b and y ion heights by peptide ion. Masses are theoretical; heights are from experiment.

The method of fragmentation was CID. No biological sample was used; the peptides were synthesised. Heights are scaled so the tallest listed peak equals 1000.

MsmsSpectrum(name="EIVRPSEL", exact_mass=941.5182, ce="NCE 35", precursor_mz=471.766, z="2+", mz_array=np.array([243.134, 261.145, 341.698, 342.202, 348.177, 350.703, 406.219, 407.245, 445.229, 498.303, 601.330, 682.388, 700.399, 811.431, 813.483]), intensity_array=np.array([224, 69, 190, 103, 34, 103, 896, 328, 1000, 121, 689, 69, 172, 103, 121]), annotation=["b2", "y2", "b6(2+)", "b3", "y3", "y6(2+)", "b7(2+)", "y7(2+)", "y4", "b4", "y5", "b6", "y6", "b7", "y7"])

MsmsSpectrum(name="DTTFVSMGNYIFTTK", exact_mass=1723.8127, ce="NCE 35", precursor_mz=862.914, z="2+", mz_array=np.array([318.130, 349.208, 465.198, 472.248, 496.277, 537.768, 564.266, 609.361, 630.818, 651.298, 704.352, 754.876, 772.424, 782.339, 805.400, 839.360, 886.467, 943.488, 953.403, 1074.529, 1116.467, 1161.561, 1229.551, 1260.629, 1376.619, 1407.698, 1477.667, 1578.714]), intensity_array=np.array([20, 110, 60, 30, 310, 40, 230, 140, 20, 90, 70, 90, 120, 140, 120, 150, 150, 750, 50, 310, 110, 1000, 250, 270, 120, 40, 50, 60]), annotation=["b3", "y3", "b4", "y8(2+)", "y4", "y9(2+)", "b5", "y5", "y11(2+)", "b6", "y12(2+)", "y13(2+)", "y6", "b7", "y14(2+)", "b8", "y7", "y8", "b9", "y9", "b10", "y10", "b11", "y11", "b12", "y12", "b13", "b14"])

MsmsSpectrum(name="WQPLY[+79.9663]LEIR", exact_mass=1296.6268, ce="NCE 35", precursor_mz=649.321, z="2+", mz_array=np.array([288.203, 315.145, 492.252, 530.330, 773.359, 983.496, 1010.438]), intensity_array=np.array([10, 220, 130, 10, 20, 1000, 10]), annotation=["y2", "b2", "y7(2+)", "y4", "y5", "y7", "b7"])

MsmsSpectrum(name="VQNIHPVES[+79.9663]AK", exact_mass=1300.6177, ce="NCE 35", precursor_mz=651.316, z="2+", mz_array=np.array([218.150, 228.134, 307.133, 342.177, 345.190, 355.660, 385.148, 424.189, 455.261, 480.731, 514.191, 537.753, 542.745, 592.320, 601.782, 613.259, 689.373, 710.312, 788.441, 847.371, 917.484, 960.455, 1074.498, 1084.482, 1155.519]), intensity_array=np.array([60, 220, 10, 290, 10, 30, 100, 30, 300, 30, 30, 250, 10, 1000, 160, 220, 20, 940, 160, 580, 200, 120, 300, 10, 30]), annotation=["y2", "b2", "y5(2+)", "b3", "b6(2+)", "y6(2+)", "y3", "y7(2+)", "b4", "y8(2+)", "y4", "y9(2+)", "b9(2+)", "b5", "y10(2+)", "y5", "b6", "y6", "b7", "y7", "b8", "y8", "y9", "b9", "b10"])

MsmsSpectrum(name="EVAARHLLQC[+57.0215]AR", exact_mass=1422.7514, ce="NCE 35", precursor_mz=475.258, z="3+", mz_array=np.array([324.168, 380.710, 389.222, 406.187, 527.294, 534.245, 562.809, 598.327, 647.329]), intensity_array=np.array([48, 143, 48, 95, 48, 381, 143, 1000, 333]), annotation=["y5(2+)", "y6(2+)", "b7(2+)", "y3", "b5", "y4", "y9(2+)", "y10(2+)", "y5"])

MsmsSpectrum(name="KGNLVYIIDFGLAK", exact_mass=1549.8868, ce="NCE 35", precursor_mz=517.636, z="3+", mz_array=np.array([218.150, 325.679, 331.234, 338.195, 382.221, 388.255, 394.737, 413.251, 438.763, 451.279, 508.792, 512.319, 535.324, 582.327, 610.837, 650.351, 667.379, 675.382, 702.898, 763.435, 788.466, 876.519]), intensity_array=np.array([30, 10, 30, 40, 590, 120, 480, 20, 290, 500, 200, 20, 270, 100, 60, 1000, 90, 550, 100, 780, 790, 50]), annotation=["y2", "y6(2+)", "y3", "b6(2+)", "y7(2+)", "y4", "b7(2+)", "b4", "y8(2+)", "b8(2+)", "b9(2+)", "b5", "y5", "b10(2+)", "b11(2+)", "y6", "b12(2+)", "b6", "b13(2+)", "y7", "b7", "y8"])

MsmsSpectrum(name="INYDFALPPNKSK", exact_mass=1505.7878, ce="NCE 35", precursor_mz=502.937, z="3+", mz_array=np.array([228.134, 335.698, 391.198, 392.240, 427.758, 558.806, 573.336, 640.338, 653.293, 670.388, 697.359, 724.330, 837.414]), intensity_array=np.array([120, 230, 20, 40, 40, 80, 40, 1000, 10, 180, 620, 80, 30]), annotation=["b2", "y6(2+)", "b3", "y7(2+)", "y8(2+)", "y10(2+)", "y5", "y11(2+)", "b5", "y6", "y12(2+)", "b6", "b7"])

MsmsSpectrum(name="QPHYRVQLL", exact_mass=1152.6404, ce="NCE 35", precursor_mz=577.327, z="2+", mz_array=np.array([245.186, 455.238, 464.772, 511.780, 513.298, 628.414, 791.477, 928.536]), intensity_array=np.array([10, 10, 1000, 70, 10, 10, 20, 50]), annotation=["y2", "b7(2+)", "y7(2+)", "b8(2+)", "y8(2+)", "y5", "y6", "y7"])